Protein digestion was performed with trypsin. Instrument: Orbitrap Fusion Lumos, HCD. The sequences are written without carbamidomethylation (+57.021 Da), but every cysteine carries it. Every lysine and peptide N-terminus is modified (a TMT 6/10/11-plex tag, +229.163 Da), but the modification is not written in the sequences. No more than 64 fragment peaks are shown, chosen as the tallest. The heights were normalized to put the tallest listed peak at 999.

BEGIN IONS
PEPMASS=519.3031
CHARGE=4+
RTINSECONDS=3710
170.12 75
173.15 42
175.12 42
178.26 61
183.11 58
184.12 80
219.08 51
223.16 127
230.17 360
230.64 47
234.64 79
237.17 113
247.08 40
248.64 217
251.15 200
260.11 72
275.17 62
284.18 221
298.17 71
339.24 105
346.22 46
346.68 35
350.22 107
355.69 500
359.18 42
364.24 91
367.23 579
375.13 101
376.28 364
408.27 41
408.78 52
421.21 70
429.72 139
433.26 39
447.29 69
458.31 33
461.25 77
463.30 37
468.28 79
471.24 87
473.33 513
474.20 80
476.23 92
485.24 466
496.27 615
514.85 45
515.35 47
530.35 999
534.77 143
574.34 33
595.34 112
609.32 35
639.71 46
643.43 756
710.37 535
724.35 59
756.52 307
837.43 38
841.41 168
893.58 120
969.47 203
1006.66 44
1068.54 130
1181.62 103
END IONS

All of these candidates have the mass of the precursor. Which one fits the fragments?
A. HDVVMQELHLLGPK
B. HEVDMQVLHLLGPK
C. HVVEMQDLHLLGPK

B, i.e. HEVDMQVLHLLGPK. Matched ions (b and y): 14 for A, 24 for B and 14 for C.

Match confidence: 99%
Marked peaks: 184.12 is b1^2+, 219.08 is int(DM-CO), 223.16 is int(LH-CO), 230.17 is intact tag, 237.17 is y2^2+, 247.08 is int(DM), 248.64 is b2^2+, 251.15 is int(LH), 260.11 is int(MQ), 298.17 is b3^2+, 339.24 is a1, 346.68 is b4-H2O^2+, 350.22 is int(VLH), 355.69 is b4^2+, 359.18 is int(MQV), 364.24 is int(LHL), 367.23 is b1, 375.13 is int(DMQ), 376.28 is y1, 421.21 is b5^2+, 447.29 is y6^2+, 463.30 is int(VLHL), 468.28 is a2, 473.33 is y2, 474.20 is int(VDMQ), 476.23 is b6-H2O^2+, 485.24 is b6^2+, 496.27 is b2, 530.35 is y3, 534.77 is b7^2+, 595.34 is b3, 643.43 is y4, 710.37 is b4, 756.52 is y5, 841.41 is b5, 893.58 is y6, 969.47 is b6, 1006.66 is y7, 1068.54 is b7, 1181.62 is b8